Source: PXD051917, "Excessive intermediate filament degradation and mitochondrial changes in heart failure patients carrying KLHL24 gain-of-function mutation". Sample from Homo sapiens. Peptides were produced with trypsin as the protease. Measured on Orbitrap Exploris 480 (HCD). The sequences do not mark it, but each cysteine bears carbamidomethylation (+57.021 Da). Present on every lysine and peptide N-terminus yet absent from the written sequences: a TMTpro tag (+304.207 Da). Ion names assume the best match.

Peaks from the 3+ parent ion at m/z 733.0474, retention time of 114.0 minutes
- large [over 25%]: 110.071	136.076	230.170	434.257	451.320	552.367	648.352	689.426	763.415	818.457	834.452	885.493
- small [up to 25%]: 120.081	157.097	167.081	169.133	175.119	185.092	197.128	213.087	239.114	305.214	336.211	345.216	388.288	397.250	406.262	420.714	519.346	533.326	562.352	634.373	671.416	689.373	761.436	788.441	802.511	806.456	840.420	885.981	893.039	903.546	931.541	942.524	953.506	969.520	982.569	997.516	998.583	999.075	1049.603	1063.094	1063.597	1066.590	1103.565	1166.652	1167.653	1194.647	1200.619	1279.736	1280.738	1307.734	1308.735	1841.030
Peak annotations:
| m/z | ion |
|---|---|
| 175.119 | y1 +R |
| 689.373 | y6 |
| 788.441 | y7 +V |
| 885.493 | y8 +P |
| 1103.565 | y10 +SM |
| 1200.619 | y11 +P |
| 406.262 | b1 +T |
| 519.346 | b2 +I |
| 634.373 | b3 +D |
| 763.415 | b4 +E |
| 834.452 | b5 +A |
| 997.516 | b6 +Y |
| 806.456 | a5 |
| 969.520 | a6 |
| 136.076 | Y immonium |
| 305.214 | whole tag |
Likeliest peptide: TIDEAYPSMPVGITGWR
Certainty: 99%
Chemical formula: C93[13C]7H154N22[15N]2O29S
Error: -0.3 ppm
Intensity explained: 25%
Bonds covered: 11 of 16
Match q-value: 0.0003
Protein: Translation initiation factor IF-2, mitochondrial (MTIF2, P46199)
Location: 406-422
Protein's organism: Homo sapiens
Precursor neutral mass: 2196.120 Da
Order taken from the database: S8-M9, G12-W16
Apparently also in the isolation window: EVDIGIPDATGRLEILQIHTK (4+), giving y1 451.320, b2 533.326, y2 552.367, b3 648.352, y3 689.426, b4 761.436, y4 802.511, b5 818.457, b6 931.541